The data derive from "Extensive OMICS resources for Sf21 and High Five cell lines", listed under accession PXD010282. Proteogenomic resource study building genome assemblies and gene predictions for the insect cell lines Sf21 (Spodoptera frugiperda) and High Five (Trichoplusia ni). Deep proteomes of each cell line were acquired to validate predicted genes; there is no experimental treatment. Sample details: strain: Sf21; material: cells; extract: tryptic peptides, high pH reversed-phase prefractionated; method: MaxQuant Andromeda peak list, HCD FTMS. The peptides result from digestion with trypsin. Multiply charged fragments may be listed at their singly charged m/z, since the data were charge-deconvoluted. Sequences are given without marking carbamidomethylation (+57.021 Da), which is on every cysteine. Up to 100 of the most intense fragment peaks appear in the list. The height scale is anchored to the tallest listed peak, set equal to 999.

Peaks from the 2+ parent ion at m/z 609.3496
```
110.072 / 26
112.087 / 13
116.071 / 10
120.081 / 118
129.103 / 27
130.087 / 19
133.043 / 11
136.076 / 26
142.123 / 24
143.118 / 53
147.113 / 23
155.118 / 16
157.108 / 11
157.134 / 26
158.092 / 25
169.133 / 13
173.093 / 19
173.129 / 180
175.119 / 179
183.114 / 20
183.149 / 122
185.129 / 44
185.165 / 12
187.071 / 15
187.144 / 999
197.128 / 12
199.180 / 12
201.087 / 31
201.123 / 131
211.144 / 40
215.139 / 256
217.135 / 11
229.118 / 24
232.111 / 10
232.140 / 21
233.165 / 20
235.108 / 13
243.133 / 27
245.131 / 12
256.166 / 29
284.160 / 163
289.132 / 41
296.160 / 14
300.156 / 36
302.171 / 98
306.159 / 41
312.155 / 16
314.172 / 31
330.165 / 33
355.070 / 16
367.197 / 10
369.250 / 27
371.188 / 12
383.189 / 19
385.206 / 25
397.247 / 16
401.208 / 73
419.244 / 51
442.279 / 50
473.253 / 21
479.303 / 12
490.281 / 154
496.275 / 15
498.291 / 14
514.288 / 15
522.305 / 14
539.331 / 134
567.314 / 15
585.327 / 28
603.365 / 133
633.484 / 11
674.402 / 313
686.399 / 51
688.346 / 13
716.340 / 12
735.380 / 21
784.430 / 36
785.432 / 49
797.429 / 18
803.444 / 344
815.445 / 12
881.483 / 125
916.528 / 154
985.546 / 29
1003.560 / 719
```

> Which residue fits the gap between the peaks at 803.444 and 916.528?
Gap: 113.084 | Match: leucine or isoleucine (L/I) | Residue mass: 113.084

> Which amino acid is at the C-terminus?
R, that is, arginine.

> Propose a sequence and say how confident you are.
TLSLEAIALMR (prob. 0.99)

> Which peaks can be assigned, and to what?
R-NH3 immonium 112.087
y1-H2O 157.108
AI-CO internal 157.134
y1-NH3 158.092
EA-CO internal 173.093
LS-CO internal 173.129
y1 175.119
LS-H2O internal 183.114
AI internal 185.129
a2 187.144
b2-H2O 197.128
EA internal 201.087
LS internal 201.123
b2 215.139
LM-CO internal 217.135
LE internal 243.133
LM internal 245.131
AIA internal 256.166
b3-H2O 284.160
y2-NH3 289.132
LEA-H2O internal 296.160
b3 302.171
y2 306.159
SLE-H2O internal 312.155
LEA internal 314.172
SLE internal 330.165
AIAL internal 369.250
EAIA internal 385.206
b4-H2O 397.247
y3 419.244
y4-NH3 473.253
y4 490.281
y5 603.365
y6 674.402
y7-H2O 785.432
y7 803.444
y8 916.528
y9-H2O 985.546
y9 1003.560

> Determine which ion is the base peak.
The ion a2 accounts for m/z 187.144: the first 2 residues (TL), charge 1+, minus CO.

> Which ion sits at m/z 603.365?
At m/z 603.365 the ion is y5, which denotes the last 5 residues (IALMR), charge 1+.

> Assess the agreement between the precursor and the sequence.
-0.2 ppm, based on a calculated m/z of 609.3497.